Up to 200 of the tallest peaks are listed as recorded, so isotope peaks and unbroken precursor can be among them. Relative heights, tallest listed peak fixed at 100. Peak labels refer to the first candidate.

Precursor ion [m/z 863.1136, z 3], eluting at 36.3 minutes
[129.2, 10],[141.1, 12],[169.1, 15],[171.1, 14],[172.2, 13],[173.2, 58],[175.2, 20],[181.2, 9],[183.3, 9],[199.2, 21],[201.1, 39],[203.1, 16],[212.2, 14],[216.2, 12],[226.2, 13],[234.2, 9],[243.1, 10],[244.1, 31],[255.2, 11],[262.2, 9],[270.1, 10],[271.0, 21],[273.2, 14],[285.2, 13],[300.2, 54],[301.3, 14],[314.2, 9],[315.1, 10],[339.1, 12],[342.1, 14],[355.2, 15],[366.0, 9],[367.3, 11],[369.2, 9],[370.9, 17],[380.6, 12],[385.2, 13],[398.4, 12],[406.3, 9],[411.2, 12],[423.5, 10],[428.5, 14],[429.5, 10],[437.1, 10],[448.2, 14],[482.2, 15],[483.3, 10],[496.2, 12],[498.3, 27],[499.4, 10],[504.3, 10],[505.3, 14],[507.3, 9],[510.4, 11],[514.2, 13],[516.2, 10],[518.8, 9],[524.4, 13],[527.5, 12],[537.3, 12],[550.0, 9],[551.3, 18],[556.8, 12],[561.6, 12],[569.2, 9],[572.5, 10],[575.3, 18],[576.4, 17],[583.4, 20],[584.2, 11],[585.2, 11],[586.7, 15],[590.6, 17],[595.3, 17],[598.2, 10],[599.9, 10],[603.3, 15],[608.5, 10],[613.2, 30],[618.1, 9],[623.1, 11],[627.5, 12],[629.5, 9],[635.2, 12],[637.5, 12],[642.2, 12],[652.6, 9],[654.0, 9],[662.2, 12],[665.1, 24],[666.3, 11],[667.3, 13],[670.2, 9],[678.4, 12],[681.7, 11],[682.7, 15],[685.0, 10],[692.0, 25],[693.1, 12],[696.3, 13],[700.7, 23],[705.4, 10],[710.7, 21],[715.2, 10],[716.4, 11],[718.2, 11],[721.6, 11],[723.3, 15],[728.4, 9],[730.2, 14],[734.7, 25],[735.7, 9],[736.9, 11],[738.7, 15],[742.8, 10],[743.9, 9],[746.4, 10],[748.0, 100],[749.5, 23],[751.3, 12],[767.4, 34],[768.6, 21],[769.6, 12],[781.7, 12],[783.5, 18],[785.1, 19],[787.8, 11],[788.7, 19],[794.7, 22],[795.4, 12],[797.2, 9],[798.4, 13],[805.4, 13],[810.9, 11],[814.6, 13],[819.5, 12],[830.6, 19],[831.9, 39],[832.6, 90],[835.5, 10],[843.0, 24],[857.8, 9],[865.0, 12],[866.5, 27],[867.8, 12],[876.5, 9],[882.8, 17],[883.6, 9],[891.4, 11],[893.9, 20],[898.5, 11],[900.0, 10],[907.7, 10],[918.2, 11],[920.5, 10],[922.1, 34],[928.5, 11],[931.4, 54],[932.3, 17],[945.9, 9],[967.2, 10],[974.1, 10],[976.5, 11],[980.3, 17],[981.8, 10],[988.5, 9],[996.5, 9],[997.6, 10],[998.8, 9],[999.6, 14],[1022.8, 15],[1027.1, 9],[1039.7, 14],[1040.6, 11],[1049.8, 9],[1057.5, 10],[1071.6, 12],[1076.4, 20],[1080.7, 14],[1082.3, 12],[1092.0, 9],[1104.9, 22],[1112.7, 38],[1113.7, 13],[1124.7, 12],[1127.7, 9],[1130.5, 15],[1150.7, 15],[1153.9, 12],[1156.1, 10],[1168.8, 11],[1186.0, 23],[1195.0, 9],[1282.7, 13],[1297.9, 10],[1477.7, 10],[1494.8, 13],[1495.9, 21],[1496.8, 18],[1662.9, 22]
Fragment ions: 244.1 = y2+ +PK, 583.4 = y5+ +HTT, 696.3 = y6+ +I, 767.4 = y7+ +A, 866.5 = y8+ +V, 997.6 = y9+ +M, 1112.7 = y10+ +D, 1282.7 = y12+ +GL, 1494.8 = y14+ +PD, 748.0 = y14++, 783.5 = y15++ +A, 1662.9 = y16+ +P, 831.9 = y16++, 931.4 = y18++ +PT, 1080.7 = y21++ +NAN, 201.1 = b2+ +SI, 300.2 = b3+ +V, 226.2 = y2-H2O+, 678.4 = y6-H2O+, 922.1 = y18-H2O++, 595.3 = b7-H2O+, 173.2 = a2+ or y3++, 1071.6 = b22++ or y21-H2O++, 768.6 = y7+ iso1, 1113.7 = y10+ iso1
Top candidate: SIVAGNANPTPAPDGLDMVAIHTTPK - near certain, 99%
Mods: none
Elemental formula: C112H183N31O37S
Share of listed intensity explained: 24%
Bond coverage: 15 of 25
Residues whose order the peaks leave open: S1-I2, A4-G5, N6-N8, P9-T10, P13-D14, G15-L16, H22-T24, P25-K26

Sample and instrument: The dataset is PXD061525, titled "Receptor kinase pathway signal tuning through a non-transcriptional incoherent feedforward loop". The sample under study is from Arabidopsis thaliana. Conditions of this sample: treatment: CLE45 peptide; material: seedlings; dose: 20 nM; time: 2 h treatment; extract: anti-GFP immunoprecipitate, MAKR5 gel band 60-100 kDa. The peptides come from proteins digested with trypsin. MS instrument: Orbitrap Fusion. Fragment m/z values are accurate only to about 0.5.